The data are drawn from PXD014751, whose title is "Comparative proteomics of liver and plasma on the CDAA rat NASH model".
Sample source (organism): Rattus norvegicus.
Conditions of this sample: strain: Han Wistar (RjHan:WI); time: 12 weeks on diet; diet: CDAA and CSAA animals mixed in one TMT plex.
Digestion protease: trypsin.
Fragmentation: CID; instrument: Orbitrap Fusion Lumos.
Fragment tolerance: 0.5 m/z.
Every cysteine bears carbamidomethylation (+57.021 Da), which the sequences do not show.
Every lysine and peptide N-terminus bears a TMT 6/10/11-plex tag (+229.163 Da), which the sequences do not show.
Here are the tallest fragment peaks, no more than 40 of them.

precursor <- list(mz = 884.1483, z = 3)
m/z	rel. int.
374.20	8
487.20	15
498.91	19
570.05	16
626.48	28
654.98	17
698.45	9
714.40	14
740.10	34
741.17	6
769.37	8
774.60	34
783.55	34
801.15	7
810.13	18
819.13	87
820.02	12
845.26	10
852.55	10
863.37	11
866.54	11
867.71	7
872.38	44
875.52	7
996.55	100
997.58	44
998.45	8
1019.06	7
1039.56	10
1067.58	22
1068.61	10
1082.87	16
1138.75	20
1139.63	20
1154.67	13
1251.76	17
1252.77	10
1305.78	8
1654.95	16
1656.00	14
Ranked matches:
- LAQEDGPVVIGSTSAPGQGGILAQR (prob. 0.90)
PTMs: only the fixed ones
Theoretical neutral mass: 2649.4289 Da
Precursor error: -2.2 ppm
Explained intensity: 67%
Cleavages seen: 11 of 24
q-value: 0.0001
Measured neutral mass: 2649.423 Da
Matched peaks: 374.20 y3 | 487.20 y4 | 498.91 y10++ | 570.05 b9++ | 626.48 b10++ | 654.98 b11++ | 698.45 b12++ | 714.40 y7 | 740.10 b13-H2O++ | 769.37 b5-NH3 | 783.55 b14-H2O++ | 819.13 b15-H2O++ | 996.55 y10 | 1039.56 b8 | 1067.58 y11 | 1068.61 y11 isotope | 1082.87 b21++ | 1138.75 b9 | 1154.67 y12 | 1251.76 b10 | 1252.77 b10 isotope | 1654.95 b15 | 1656.00 b15 isotope